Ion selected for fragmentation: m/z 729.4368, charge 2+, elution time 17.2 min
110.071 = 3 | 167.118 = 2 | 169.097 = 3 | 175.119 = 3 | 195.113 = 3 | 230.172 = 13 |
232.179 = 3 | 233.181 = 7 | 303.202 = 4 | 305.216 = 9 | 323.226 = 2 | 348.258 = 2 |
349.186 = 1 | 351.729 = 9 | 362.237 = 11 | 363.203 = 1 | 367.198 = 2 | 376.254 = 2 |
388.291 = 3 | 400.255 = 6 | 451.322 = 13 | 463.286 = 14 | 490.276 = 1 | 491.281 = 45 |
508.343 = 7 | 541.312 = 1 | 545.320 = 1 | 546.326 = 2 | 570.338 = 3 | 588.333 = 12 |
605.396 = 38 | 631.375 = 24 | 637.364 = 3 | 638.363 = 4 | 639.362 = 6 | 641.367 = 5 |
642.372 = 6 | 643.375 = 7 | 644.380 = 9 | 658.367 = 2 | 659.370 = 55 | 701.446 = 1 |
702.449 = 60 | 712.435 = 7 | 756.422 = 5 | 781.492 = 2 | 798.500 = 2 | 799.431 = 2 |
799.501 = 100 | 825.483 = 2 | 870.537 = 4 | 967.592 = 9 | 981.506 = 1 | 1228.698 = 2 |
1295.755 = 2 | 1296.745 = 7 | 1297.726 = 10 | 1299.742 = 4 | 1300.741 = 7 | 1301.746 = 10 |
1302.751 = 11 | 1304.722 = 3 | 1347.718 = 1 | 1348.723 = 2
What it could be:
1. [TMTpro]-GEPAPPPGK[TMTpro] [near certain, 99%]
Mods: a TMTpro tag on the N-terminus and a TMTpro tag on K9
Elemental formula: C54[13C]14H110N12[15N]4O18
Calculated monoisotopic mass: 1456.8535 Da
Precursor mass error: +3.8 ppm
Backbone bonds with an ion: 8 of 8
Neutral mass: 1456.859 Da
Residues the ladder does not order: none
Interpreted peaks: 451.32 -> y1 | 508.34 -> y2 | 605.40 -> y3 | 702.45 -> y4 | 351.73 -> y4++ | 799.50 -> y5 | 400.26 -> y5++ | 870.54 -> y6 | 967.59 -> y7 | 362.24 -> b1 | 491.28 -> b2 | 588.33 -> b3 | 659.37 -> b4 | 756.42 -> b5 | 463.29 -> a2 | 631.38 -> a4 | 167.12 -> int(PP-CO) | 169.10 -> int(PA) | 195.11 -> int(PP) | 349.19 -> int(PPPG) | 363.20 -> int(PAPP) | 305.22 -> tag ion

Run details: Sampled organism(s): Homo sapiens. Sample conditions: material: cells. Protease for the digest: trypsin. Fragmentation method: HCD.